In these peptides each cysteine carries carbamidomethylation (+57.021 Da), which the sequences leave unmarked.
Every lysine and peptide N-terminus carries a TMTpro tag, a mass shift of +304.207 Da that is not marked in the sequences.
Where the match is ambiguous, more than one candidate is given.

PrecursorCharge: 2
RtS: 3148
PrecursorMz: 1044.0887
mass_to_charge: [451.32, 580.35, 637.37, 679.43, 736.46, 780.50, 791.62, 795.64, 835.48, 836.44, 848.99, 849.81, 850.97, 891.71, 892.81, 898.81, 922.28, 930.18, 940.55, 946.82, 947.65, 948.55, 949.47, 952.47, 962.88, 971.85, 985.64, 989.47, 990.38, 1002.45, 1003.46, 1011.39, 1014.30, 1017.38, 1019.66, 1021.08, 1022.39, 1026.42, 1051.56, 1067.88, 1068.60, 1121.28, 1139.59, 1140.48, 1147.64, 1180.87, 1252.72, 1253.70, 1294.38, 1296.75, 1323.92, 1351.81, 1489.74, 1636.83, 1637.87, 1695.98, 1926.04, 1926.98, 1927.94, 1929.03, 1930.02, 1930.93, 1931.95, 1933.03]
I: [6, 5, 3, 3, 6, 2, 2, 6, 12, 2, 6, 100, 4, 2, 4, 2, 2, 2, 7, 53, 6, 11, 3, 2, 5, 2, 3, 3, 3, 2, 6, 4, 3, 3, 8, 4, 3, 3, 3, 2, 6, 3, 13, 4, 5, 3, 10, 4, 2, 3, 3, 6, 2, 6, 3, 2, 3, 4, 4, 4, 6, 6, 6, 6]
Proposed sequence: SSGTVVLAQCTVEK, 99%
Modified residues: only the fixed ones | Molecular formula: C77[13C]14H157N19[15N]4O29S | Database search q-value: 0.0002 | Protein's organism: Homo sapiens | Observed mass: 2086.163 Da
Fragment assignments: 1139.59 is y7, 835.48 is b6, 948.55 is b7, 1252.72 is y8, 1019.66 is b8, 940.55 is y5, 736.46 is b5, 1636.83 is b13, 1351.81 is y9, 1068.60 is y6, 1147.64 is b9, 580.35 is y2, 1253.70 is y8 iso1, 1140.48 is y7 iso1, 679.43 is y3, 637.37 is b4, 949.47 is b7 iso1, 1637.87 is b13 iso1, 1051.56 is y6-NH3, 780.50 is y4, 836.44 is b6 iso1, 1489.74 is b12-H2O, 1695.98 is y13

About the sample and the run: Derived from Homo sapiens. Recorded for this sample: material: retina (macular punch inferior to fovea); mixed in multiplex: post-mortem interval 12 h and 18 h, 7 donors; fraction: high pH fraction 24% acetonitrile. Cleavage enzyme: trypsin. Setup: Orbitrap Eclipse, CID. Fragment masses are of low resolution, good to about 0.5 m/z.